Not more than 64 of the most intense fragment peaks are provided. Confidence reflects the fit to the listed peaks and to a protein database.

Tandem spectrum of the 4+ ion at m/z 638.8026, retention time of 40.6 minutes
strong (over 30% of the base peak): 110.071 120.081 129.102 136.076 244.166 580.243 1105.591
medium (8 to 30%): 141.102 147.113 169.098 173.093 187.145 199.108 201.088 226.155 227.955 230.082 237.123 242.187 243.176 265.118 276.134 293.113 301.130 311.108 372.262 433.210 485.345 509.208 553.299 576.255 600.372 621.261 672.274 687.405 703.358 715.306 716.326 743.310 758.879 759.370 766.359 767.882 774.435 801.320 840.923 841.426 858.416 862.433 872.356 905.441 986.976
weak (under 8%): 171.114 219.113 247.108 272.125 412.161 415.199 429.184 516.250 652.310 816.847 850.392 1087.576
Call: APTYM(ox)YEFQYHPSFSSDLKPK
Posterior probability: 99%
Runners-up: none found
Monoisotopic mass: 2551.1730 Da
Intensity explained: 83%
Bonds covered: 14 of 20
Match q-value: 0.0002
Measured neutral mass: 2551.181 Da
Matched peaks:
- 110.071: immonium H
- 120.081: immonium F
- 129.102: y1-H2O
- 136.076: immonium Y
- 141.102: a2
- 147.113: y1
- 169.098: b2
- 171.114: int. PT-CO
- 199.108: int. PT
- 226.155: y2-H2O
- 237.123: int. TY-CO
- 242.187: int. LK
- 243.176: y4++
- 244.166: y2
- 247.108: int. TY-H2O
- 265.118: int. TY
- 276.134: int. FQ
- 293.113: int. YE
- 301.130: int. YH
- 311.108: int. YM(ox)
- 372.262: y3
- 415.199: b4-H2O
- 433.210: b4
- 485.345: y4
- 509.208: int. PTYM(ox)
- 516.250: b5-CH4SO
- 553.299: y10++
- 576.255: int. FQYH
- 580.243: b5
- 600.372: y5
- 672.274: int. PTYM(ox)Y
- 687.405: y6
- 703.358: y12++
- 743.310: b6
- 758.879: y13-NH3++
- 774.435: y7
- 840.923: y14++
- 841.426: y14++ isotope
- 872.356: b7
- 905.441: y15++
- 986.976: y16++
- 1087.576: y10-H2O
- 1105.591: y10

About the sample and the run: Species in the dataset: Mus musculus and Heterocephalus glaber. Experimental condition: extract: in-gel tryptic digest. Enzymatic digestion was performed using trypsin. The mass spectrometer used was Orbitrap Exploris 480, with HCD as the fragmentation method.